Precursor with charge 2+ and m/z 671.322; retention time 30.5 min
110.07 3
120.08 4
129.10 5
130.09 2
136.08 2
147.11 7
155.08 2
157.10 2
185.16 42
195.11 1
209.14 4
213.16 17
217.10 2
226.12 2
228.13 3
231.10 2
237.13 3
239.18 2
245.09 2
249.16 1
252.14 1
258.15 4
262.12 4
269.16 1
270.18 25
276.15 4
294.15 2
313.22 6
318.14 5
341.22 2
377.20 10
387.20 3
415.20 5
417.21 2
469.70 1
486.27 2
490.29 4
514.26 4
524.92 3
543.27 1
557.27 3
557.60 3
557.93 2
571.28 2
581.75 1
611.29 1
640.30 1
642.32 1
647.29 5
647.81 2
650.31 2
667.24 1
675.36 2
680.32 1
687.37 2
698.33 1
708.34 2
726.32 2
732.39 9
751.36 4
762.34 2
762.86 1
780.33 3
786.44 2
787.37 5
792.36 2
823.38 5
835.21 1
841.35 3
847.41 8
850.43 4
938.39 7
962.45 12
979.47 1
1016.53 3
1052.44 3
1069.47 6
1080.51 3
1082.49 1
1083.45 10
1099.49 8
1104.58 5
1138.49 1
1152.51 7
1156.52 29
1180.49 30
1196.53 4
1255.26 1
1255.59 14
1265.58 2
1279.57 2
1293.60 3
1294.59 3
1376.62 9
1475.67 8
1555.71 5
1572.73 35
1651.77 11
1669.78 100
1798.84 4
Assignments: 147.11 (y1), 294.15 (y2), 650.31 (y5), 751.36 (y6), 850.43 (y7), 979.47 (y8), 1080.51 (y9), 262.12 (b2), 129.10 (y1-18), 130.09 (y1-17), 687.37 (y6-64), 786.44 (y7-64), 417.21 (y7-17(2+)), 962.45 (y8-17), 1016.53 (y9-64), 245.09 (b2-17), 120.08 (imm. F)
Top hit: FNTEVTENLM[+15.9949]K (0.90)
Modified residues: oxidation on M10 | Calculated monoisotopic mass: 1340.6282 Da | Share of listed intensity explained: 10% | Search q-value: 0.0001 | Organism: Staphylococcus aureus | Residues the ladder does not order: F1-N2, E7-L9
Probable second peptide in the scan: LVGAPPGYVGHDDGGQLTEK [z=3] - 213.16 (b2), 270.18 (b3), 276.15 (y2), 341.22 (b4), 377.20 (y3), 490.29 (y4), 675.36 (y6), 732.39 (y7), 847.41 (y8), 1099.49 (y10), 1156.52 (y11), 1255.59 (y12), 1475.67 (y14), 1572.73 (y15), 1669.78 (y16)

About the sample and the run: The sample was sourced from Staphylococcus aureus. The peptides result from digestion with trypsin. What were the spectra measured on? Orbitrap Fusion Lumos.